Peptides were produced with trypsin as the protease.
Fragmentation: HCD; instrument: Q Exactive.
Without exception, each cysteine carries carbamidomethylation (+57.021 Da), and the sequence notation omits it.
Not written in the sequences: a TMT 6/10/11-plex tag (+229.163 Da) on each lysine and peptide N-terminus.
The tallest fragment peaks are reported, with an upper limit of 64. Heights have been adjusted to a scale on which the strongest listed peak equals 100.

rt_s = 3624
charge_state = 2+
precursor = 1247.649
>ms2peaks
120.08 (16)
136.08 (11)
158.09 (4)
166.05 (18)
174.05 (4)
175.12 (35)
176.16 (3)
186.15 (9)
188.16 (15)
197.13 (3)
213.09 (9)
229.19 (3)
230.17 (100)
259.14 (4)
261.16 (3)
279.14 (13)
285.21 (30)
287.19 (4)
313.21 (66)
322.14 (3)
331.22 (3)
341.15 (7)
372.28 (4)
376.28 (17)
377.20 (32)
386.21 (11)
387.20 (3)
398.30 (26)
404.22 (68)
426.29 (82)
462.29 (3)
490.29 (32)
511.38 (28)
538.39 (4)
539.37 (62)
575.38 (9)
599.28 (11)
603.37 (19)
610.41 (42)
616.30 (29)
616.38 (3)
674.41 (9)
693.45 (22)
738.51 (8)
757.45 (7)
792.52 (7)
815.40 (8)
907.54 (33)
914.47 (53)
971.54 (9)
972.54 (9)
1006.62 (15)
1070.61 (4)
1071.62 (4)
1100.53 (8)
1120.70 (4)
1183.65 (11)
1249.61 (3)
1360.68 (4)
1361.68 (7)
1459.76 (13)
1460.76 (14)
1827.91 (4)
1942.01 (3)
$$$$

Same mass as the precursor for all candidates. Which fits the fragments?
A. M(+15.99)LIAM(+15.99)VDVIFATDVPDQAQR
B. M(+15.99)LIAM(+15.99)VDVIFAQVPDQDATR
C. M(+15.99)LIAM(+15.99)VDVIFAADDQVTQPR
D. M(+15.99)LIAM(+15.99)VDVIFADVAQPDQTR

D fits best. Matched b and y ion counts: 8 for A, 8 for B, 8 for C and 12 for D.

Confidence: secure
Annotation:
| m/z | ion |
|---|---|
| 120.08 | immonium F |
| 158.09 | y1-NH3 |
| 175.12 | y1 |
| 230.17 | whole tag |
| 259.14 | y2-NH3 |
| 341.15 | int QPD |
| 377.20 | b1 |
| 386.21 | y3-H2O |
| 387.20 | y3-NH3 |
| 404.22 | y3 |
| 426.29 | b2-CH4SO |
| 462.29 | a2 |
| 490.29 | b2 |
| 539.37 | b3-CH4SO |
| 575.38 | a3 |
| 599.28 | y5-NH3 |
| 603.37 | b3 |
| 610.41 | b4-CH4SO |
| 616.30 | y5 |
| 674.41 | b4 |
| 757.45 | b5-CH4SO |
| 815.40 | y7 |
| 914.47 | y8 |
| 971.54 | b7-CH4SO |
| 972.54 | b7-CH4SO isotope |
| 1070.61 | b8-CH4SO |
| 1071.62 | b8-CH4SO isotope |
| 1100.53 | y10 |
| 1360.68 | y12 |
| 1459.76 | y13 |
| 1460.76 | y13 isotope |
| 1827.91 | y17-CH4SO |